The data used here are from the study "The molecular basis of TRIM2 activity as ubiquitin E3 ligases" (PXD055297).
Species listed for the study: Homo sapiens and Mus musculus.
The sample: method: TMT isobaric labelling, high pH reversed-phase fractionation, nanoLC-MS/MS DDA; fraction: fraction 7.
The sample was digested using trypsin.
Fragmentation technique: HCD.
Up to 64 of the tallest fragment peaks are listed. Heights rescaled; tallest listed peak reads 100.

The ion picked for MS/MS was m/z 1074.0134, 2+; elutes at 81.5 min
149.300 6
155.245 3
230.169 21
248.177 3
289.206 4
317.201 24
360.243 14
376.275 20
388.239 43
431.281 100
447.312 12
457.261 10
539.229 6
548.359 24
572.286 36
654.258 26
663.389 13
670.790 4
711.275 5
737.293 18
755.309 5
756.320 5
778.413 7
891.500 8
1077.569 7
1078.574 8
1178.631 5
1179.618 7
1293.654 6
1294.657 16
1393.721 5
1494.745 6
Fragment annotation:
  376.275 y1 +K[TMT6plex]
  447.312 y2 +A
  548.359 y3 +T
  663.389 y4 +D
  778.413 y5 +D
  891.500 y6 +L
  1077.569 y7 +W
  1178.631 y8 +T
  1293.654 y9 +D
  317.201 b1 +[TMT6plex]-S
  388.239 b2 +A
  539.229 b3 +C[Trioxidation]
  654.258 b4 +D
  755.309 b5 +T
  737.293 b5-18
  289.206 a1
  360.243 a2
  230.169 cleaved tag
  1078.574 y7 M+1
Call: [TMT6plex]-SAC[Trioxidation]DTVDTWLDDTAK[TMT6plex], strong
PTMs: a TMT 6/10/11-plex tag on the N-terminus, trioxidation on C3 and a TMT 6/10/11-plex tag on K15
Monoisotopic mass: 2146.0142 Da
Precursor neutral mass: 2146.012 Da
Residues whose order the peaks leave open: none